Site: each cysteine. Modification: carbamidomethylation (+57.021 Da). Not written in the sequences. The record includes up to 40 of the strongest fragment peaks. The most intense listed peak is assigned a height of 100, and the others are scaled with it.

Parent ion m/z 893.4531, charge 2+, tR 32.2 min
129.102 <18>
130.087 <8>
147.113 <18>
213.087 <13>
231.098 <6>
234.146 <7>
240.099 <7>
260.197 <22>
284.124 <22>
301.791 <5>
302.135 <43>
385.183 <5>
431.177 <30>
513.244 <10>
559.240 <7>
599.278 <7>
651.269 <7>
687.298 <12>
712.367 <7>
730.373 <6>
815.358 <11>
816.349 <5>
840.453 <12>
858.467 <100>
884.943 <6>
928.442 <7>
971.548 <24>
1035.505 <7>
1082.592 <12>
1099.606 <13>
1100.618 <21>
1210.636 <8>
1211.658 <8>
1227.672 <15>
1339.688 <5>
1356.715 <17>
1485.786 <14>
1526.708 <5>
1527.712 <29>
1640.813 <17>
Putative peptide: [Acetyl]-STAEQQQLPSREELK
Chance of being right: 99%
Alternatives: none
PTMs: acetylation on the N-terminus
Theoretical neutral mass: 1784.8905 Da
Mass error: +0.7 ppm
Protein: SMP domain-containing protein (SMACR_03184, A0A8S9A5M4)
Protein positions: 2-16
Protein's organism: Sordaria macrospora
Measured neutral mass: 1784.892 Da
Order taken from the database: S1-T2, P9-E13
Peak identities: y1-H2O = 129.102, y1-NH3 = 130.087, y1 = 147.113, b2-H2O = 213.087, b2 = 231.098, y2 = 260.197, b3-H2O = 284.124, b3 = 302.135, int QQQ = 385.183, b4 = 431.177, b5 = 559.240, int PSREE = 599.278, b6 = 687.298, int PSREEL = 712.367, b7 = 815.358, y7-H2O = 840.453, y7 = 858.467, parent-NH3(2+) = 884.943, b8 = 928.442, y8 = 971.548, y9-NH3 = 1082.592, y9 = 1099.606, y10-NH3 = 1210.636, y10 = 1227.672, b13 = 1526.708

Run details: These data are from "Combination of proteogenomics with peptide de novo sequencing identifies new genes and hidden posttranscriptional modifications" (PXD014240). The biological material was derived from Sordaria macrospora. Sample details: strain: R19027 (wild type); genotype: wild type; genome: PRJNA391581; material: mycelium; time: 7 days; medium: BMM liquid medium; method: trypsin digestion, pH 8. Protease: trypsin.